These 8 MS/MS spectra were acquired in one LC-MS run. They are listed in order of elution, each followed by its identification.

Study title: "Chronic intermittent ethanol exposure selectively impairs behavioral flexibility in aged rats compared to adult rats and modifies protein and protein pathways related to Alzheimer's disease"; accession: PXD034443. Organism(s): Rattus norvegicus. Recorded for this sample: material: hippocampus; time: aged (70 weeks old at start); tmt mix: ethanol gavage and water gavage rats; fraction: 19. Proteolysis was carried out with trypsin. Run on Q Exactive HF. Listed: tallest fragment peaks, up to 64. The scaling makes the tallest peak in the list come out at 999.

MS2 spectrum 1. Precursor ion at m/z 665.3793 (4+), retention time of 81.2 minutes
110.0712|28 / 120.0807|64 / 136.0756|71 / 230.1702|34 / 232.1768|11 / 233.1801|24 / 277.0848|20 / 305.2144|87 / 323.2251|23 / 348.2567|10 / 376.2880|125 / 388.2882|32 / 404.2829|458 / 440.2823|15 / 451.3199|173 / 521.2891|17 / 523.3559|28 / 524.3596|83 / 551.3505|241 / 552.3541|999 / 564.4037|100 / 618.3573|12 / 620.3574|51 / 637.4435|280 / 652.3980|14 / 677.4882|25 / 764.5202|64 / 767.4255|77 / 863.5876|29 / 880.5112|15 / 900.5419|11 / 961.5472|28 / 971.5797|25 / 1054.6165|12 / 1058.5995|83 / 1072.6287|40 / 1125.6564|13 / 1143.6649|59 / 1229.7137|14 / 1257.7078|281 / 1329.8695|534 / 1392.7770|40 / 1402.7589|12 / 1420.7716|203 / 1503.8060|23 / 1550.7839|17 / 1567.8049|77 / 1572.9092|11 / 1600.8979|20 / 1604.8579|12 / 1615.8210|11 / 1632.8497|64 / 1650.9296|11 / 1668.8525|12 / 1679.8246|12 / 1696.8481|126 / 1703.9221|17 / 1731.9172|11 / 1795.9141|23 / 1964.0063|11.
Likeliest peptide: [TMTpro]-SEVFIQC[Carbamidomethyl]K[TMTpro]PPFVLVGSSR (fairly confident, 90%)
Chemical formula: C109[13C]14H198N26[15N]4O32S
Precursor error: +0.8 ppm
Assignments: {"120.0807": "F immonium", "305.2144": "intact tag", "521.2891": "b2", "618.3573": "y6", "620.3574": "b3", "767.4255": "b4", "880.5112": "b5", "961.5472": "y9", "1058.5995": "y10", "1572.9092": "a8", "1600.8979": "b8", "1650.9296": "y12"}

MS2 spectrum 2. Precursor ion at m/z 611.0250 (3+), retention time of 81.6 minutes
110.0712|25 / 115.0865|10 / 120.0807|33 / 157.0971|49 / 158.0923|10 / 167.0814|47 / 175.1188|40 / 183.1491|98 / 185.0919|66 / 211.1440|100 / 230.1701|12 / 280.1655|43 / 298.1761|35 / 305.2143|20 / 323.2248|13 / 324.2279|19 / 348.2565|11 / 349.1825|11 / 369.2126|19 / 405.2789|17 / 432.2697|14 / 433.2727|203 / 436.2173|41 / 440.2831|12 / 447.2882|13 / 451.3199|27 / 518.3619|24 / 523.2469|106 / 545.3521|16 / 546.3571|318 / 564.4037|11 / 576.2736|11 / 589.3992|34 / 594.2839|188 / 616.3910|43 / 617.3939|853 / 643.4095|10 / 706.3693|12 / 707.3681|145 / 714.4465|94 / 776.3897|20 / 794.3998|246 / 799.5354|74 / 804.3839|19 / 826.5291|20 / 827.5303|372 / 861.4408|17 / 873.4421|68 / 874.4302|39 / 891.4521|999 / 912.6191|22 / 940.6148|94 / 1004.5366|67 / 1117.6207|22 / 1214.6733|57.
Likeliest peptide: [TMTpro]-QLAPLLPSLASSSSR (confident, 99%)
Chemical formula: C74[13C]7H140N20[15N]2O25
Precursor error: -0.2 ppm
Assignments: {"157.0971": "int. PS-CO", "158.0923": "y1-NH3", "167.0814": "int. PS-H2O", "175.1188": "y1", "183.1491": "int. PL-CO", "185.0919": "int. PS", "211.1440": "int. PL", "280.1655": "int. LPS-H2O", "298.1761": "int. LPS", "305.2143": "intact tag", "324.2279": "int. PLL", "349.1825": "y3", "369.2126": "int. PSLA", "405.2789": "a1", "433.2727": "b1", "436.2173": "y4", "518.3619": "a2", "523.2469": "y5", "546.3571": "b2", "576.2736": "y6-H2O", "589.3992": "a3", "594.2839": "y6", "617.3939": "b3", "707.3681": "y7", "714.4465": "b4", "776.3897": "y8-H2O", "794.3998": "y8", "799.5354": "a5", "827.5303": "b5", "873.4421": "y9-H2O", "874.4302": "y9-NH3", "891.4521": "y9", "912.6191": "a6", "940.6148": "b6", "1004.5366": "y10", "1117.6207": "y11", "1214.6733": "y12"}

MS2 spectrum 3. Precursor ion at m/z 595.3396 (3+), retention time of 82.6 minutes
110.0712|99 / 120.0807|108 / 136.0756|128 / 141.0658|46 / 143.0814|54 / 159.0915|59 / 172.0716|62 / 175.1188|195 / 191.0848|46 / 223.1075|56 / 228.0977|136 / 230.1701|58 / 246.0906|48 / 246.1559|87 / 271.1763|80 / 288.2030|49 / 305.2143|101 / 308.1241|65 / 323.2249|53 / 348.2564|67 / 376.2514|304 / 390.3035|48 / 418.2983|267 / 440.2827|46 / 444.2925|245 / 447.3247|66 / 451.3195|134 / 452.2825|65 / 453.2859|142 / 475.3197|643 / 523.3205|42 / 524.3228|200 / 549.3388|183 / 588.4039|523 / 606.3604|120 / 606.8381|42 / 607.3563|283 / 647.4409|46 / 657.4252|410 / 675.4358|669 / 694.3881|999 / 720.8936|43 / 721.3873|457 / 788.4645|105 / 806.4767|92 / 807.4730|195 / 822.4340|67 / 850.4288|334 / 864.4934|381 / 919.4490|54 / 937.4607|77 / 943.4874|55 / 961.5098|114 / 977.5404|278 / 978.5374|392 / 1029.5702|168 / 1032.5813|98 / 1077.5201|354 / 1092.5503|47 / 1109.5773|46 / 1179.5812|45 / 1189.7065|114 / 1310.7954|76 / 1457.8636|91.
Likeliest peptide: [TMTpro]-AVLSMNGLSYGVIR (confident, 99%)
Chemical formula: C73[13C]7H135N19[15N]2O22S
Precursor error: -1.0 ppm
Assignments: {"136.0756": "Y immonium", "172.0716": "int. NG", "175.1188": "y1", "246.0906": "int. MN", "271.1763": "y2-NH3", "288.2030": "y2", "305.2143": "intact tag", "308.1241": "int. SYG", "348.2564": "a1", "376.2514": "b1", "444.2925": "y4", "447.3247": "a2", "475.3197": "b2", "588.4039": "b3", "607.3563": "y5", "647.4409": "a4", "657.4252": "b4-H2O", "675.4358": "b4", "694.3881": "y6", "788.4645": "b5-H2O", "806.4767": "b5", "807.4730": "y7", "864.4934": "y8", "961.5098": "y9-NH3", "977.5404": "b7", "978.5374": "y9", "1092.5503": "y10-NH3", "1109.5773": "y10", "1179.5812": "y11-NH3"}

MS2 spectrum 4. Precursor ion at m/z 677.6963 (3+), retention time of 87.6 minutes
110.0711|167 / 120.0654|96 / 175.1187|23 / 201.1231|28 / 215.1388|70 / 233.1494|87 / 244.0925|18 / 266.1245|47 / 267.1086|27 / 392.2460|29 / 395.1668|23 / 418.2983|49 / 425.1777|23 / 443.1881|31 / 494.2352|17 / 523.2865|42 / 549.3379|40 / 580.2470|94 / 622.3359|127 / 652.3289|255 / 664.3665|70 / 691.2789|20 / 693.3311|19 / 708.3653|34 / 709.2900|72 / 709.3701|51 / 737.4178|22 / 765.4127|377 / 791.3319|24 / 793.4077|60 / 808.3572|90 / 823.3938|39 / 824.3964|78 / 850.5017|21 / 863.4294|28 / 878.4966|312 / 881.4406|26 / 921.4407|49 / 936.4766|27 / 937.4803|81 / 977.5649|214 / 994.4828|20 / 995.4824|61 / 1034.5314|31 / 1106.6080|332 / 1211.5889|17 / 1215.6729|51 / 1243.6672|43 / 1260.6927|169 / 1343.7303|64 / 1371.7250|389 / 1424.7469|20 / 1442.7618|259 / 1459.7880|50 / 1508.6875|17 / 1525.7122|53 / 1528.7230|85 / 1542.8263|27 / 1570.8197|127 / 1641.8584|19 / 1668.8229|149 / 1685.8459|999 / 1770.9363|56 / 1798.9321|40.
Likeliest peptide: [TMTpro]-SMELLVEHQAQDILT (confident, 99%)
Chemical formula: C82[13C]7H148N20[15N]2O29S
Precursor error: -0.4 ppm
Assignments: {"110.0711": "H immonium", "120.0654": "y1", "215.1388": "y2-H2O", "233.1494": "y2", "244.0925": "int. QD", "266.1245": "int. HQ", "267.1086": "int. EH", "392.2460": "b1", "395.1668": "int. EHQ", "443.1881": "int. QAQD", "494.2352": "int. VEHQ", "523.2865": "b2", "622.3359": "b8²⁺", "652.3289": "b3", "737.4178": "a4", "765.4127": "b4", "850.5017": "a5", "878.4966": "b5", "977.5649": "b6", "1106.6080": "b7", "1215.6729": "a8", "1243.6672": "b8", "1343.7303": "a9", "1371.7250": "b9", "1424.7469": "b10-H2O", "1442.7618": "b10", "1542.8263": "a11", "1570.8197": "b11", "1668.8229": "b12-NH3", "1685.8459": "b12", "1770.9363": "a13", "1798.9321": "b13"}

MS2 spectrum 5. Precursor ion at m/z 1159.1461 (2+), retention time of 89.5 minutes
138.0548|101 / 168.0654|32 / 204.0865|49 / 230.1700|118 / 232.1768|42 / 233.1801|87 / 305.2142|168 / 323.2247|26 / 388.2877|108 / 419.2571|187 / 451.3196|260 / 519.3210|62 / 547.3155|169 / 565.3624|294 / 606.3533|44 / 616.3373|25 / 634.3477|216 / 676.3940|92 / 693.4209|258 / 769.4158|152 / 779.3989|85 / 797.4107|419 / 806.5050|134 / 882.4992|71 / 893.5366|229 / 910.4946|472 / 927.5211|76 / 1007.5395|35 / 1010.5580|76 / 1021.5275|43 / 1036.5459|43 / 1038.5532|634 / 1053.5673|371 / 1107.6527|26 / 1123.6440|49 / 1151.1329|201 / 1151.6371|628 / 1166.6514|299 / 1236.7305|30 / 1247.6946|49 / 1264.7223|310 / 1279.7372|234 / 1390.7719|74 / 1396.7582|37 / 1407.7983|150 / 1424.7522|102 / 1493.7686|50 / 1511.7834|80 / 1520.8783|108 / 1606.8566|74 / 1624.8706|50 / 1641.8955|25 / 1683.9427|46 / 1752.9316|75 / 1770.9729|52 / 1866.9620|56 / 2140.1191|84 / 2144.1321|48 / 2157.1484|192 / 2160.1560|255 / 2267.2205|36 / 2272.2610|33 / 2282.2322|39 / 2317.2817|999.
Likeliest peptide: [TMTpro]-NQSYLQLLC[Carbamidomethyl]SLQNK[TMTpro] (confident, 99%)
Chemical formula: C89[13C]14H171N23[15N]4O30S
Precursor error: +0.8 ppm
Assignments: {"305.2142": "intact tag", "419.2571": "b1", "451.3196": "y1", "519.3210": "a2", "547.3155": "b2", "565.3624": "y2", "606.3533": "a3", "616.3373": "b3-H2O", "634.3477": "b3", "676.3940": "y3-NH3", "693.4209": "y3", "769.4158": "a4", "779.3989": "b4-H2O", "797.4107": "b4", "806.5050": "y4", "882.4992": "a5", "893.5366": "y5", "910.4946": "b5", "1010.5580": "a6", "1021.5275": "b6-NH3", "1036.5459": "y6-NH3", "1038.5532": "b6", "1053.5673": "y6", "1123.6440": "a7", "1151.6371": "b7", "1166.6514": "y7", "1236.7305": "a8", "1247.6946": "b8-NH3", "1264.7223": "b8", "1279.7372": "y8", "1390.7719": "y9-NH3", "1396.7582": "a9", "1407.7983": "y9", "1424.7522": "b9", "1493.7686": "b10-H2O", "1511.7834": "b10", "1520.8783": "y10", "1606.8566": "b11-H2O", "1624.8706": "b11", "1683.9427": "y11", "1752.9316": "b12", "1770.9729": "y12", "1866.9620": "b13", "2317.2817": "precursor"}

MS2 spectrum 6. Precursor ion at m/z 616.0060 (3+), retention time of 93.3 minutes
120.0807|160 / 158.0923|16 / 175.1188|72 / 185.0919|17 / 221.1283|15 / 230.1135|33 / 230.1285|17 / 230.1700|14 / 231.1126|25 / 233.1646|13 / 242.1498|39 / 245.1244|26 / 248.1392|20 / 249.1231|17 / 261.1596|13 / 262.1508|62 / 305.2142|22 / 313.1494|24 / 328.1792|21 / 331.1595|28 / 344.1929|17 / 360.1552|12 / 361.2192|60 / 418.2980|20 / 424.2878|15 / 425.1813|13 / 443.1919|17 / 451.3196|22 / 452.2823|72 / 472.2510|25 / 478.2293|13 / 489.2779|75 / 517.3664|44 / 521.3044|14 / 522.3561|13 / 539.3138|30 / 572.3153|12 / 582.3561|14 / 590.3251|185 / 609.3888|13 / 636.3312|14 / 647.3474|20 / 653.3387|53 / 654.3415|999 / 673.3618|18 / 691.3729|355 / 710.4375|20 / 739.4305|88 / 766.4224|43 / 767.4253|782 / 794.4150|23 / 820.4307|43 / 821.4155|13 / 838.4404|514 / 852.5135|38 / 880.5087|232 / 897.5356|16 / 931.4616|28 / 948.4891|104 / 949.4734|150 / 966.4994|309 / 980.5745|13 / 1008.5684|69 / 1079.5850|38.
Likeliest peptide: [TMTpro]-FSDLLQFTTQVSR (confident, 99%)
Chemical formula: C77[13C]7H133N19[15N]2O25
Precursor error: +0.3 ppm
Assignments: {"120.0807": "F immonium", "158.0923": "y1-NH3", "175.1188": "y1", "221.1283": "int. FT-CO", "230.1135": "int. TQ", "231.1126": "int. FT-H2O", "242.1498": "int. LQ", "245.1244": "y2-NH3", "249.1231": "int. FT", "262.1508": "y2", "305.2142": "intact tag", "313.1494": "int. TTQ-H2O", "331.1595": "int. TTQ", "344.1929": "y3-NH3", "361.2192": "y3", "424.2878": "a1", "452.2823": "b1", "472.2510": "y4-NH3", "478.2293": "int. QFTT", "489.2779": "y4", "521.3044": "b2-H2O", "539.3138": "b2", "572.3153": "y5-H2O", "590.3251": "y5", "636.3312": "b3-H2O", "654.3415": "b3", "673.3618": "y6-H2O", "691.3729": "y6", "739.4305": "a4", "767.4253": "b4", "820.4307": "y7-H2O", "821.4155": "y7-NH3", "838.4404": "y7", "852.5135": "a5", "880.5087": "b5", "948.4891": "y8-H2O", "949.4734": "y8-NH3", "966.4994": "y8", "980.5745": "a6", "1008.5684": "b6", "1079.5850": "y9"}

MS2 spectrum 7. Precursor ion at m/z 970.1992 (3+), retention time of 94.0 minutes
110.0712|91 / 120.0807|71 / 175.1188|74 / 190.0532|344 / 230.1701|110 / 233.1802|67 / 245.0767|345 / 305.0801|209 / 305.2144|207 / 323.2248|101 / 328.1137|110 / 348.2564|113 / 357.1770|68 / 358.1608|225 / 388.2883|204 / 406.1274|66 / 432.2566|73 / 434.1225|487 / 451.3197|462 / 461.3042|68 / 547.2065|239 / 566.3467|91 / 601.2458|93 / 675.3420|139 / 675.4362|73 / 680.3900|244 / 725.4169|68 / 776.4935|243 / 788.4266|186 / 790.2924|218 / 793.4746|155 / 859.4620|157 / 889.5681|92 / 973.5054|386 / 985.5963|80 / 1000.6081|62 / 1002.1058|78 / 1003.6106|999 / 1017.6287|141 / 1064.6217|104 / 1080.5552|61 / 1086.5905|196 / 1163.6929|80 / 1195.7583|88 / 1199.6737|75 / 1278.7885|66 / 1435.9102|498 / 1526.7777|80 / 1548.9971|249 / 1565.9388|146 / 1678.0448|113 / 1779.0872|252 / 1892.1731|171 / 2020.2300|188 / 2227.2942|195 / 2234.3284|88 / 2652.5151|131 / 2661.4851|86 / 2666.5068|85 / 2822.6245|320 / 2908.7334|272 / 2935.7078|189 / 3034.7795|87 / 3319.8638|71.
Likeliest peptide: [Acetyl]-M[Oxidation]DELQDVQLTEIK[TMTpro]PLLNDK[TMTpro] (confident, 99%)
Chemical formula: C115[13C]14H216N26[15N]4O42S
Precursor error: -0.1 ppm
Assignments: {"190.0532": "b1", "245.0767": "int. DE", "305.0801": "b2", "305.2144": "intact tag", "357.1770": "int. LQD", "358.1608": "int. DEL", "406.1274": "a3", "434.1225": "b3", "451.3197": "y1", "547.2065": "b4", "566.3467": "y2", "675.4362": "int. EIK[TMTpro]", "680.3900": "y3", "790.2924": "b6", "793.4746": "y4", "985.5963": "y6-H2O", "1002.1058": "y12-NH3²⁺", "1003.6106": "y6", "1435.9102": "y7", "1548.9971": "y8", "1678.0448": "y9", "1779.0872": "y10", "1892.1731": "y11", "2020.2300": "y12", "2234.3284": "y14"}

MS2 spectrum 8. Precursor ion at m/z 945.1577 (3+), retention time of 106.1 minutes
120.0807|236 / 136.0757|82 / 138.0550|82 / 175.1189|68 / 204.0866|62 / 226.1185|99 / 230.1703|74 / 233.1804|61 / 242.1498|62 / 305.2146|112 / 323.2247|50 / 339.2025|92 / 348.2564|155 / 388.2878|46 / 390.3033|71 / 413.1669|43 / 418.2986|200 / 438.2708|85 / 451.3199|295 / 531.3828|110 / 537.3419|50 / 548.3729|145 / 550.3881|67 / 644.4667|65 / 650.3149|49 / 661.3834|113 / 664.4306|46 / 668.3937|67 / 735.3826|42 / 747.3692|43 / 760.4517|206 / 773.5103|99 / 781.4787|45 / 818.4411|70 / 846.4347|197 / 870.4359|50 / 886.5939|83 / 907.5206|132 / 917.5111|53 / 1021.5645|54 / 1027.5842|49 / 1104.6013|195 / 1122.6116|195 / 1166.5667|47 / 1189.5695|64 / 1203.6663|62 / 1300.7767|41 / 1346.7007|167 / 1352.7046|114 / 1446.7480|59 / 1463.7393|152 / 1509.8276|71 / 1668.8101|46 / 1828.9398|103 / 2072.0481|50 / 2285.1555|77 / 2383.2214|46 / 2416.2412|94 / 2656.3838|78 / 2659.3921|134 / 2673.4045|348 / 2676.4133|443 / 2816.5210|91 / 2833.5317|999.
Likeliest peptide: [TMTpro]-TYVLQNSM[Oxidation]LPSIWDMGLELFR (fairly confident, 90%)
Chemical formula: C123[13C]7H202N28[15N]2O36S2
Precursor error: -0.1 ppm
Assignments: {"120.0807": "F immonium", "136.0757": "Y immonium", "175.1189": "y1", "305.2146": "intact tag", "339.2025": "y5²⁺", "668.3937": "b3", "781.4787": "b4", "1166.5667": "y9", "1463.7393": "y12"}